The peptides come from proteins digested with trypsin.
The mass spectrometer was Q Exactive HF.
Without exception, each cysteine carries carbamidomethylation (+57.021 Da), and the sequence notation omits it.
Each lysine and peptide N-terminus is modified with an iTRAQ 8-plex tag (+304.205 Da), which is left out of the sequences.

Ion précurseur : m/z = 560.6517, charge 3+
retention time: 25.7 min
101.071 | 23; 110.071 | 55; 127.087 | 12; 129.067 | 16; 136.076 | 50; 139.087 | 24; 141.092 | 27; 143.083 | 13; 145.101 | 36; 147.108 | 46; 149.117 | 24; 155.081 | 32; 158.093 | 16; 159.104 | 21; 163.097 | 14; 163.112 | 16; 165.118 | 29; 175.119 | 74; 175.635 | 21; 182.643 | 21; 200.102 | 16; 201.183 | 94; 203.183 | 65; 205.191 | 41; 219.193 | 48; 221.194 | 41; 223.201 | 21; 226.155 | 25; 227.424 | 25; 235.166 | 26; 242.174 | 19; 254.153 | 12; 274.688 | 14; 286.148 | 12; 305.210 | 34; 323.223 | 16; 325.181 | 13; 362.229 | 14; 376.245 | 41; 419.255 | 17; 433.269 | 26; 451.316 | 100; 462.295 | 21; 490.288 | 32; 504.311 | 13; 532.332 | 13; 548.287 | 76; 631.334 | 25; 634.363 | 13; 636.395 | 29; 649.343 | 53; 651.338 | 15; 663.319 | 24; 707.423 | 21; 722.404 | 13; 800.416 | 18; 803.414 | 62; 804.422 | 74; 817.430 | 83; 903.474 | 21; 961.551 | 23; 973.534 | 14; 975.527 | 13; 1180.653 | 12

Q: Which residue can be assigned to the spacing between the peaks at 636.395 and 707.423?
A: Taking the difference yields 71.028, in agreement with alanine (A), residue mass 71.037.

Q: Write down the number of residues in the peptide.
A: 12 residues.

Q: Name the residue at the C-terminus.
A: The residue is lysine (K).

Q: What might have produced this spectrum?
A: AGDTPGVAAGQK (99%)

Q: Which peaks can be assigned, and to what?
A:
451.316: y1 +K
636.395: y3 +GQ
707.423: y4 +A
376.245: b1 +A
433.269: b2 +G
548.287: b3 +D
649.343: b4 +T
803.414: b6 +PG
973.534: b8 +VA
631.334: b4-H2O
200.102: int(AAG)
101.071: imm. Q
305.210: intact tag

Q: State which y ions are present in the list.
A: y1, y3 and y4.

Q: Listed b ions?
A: b1, b2, b3, b4, b6 and b8.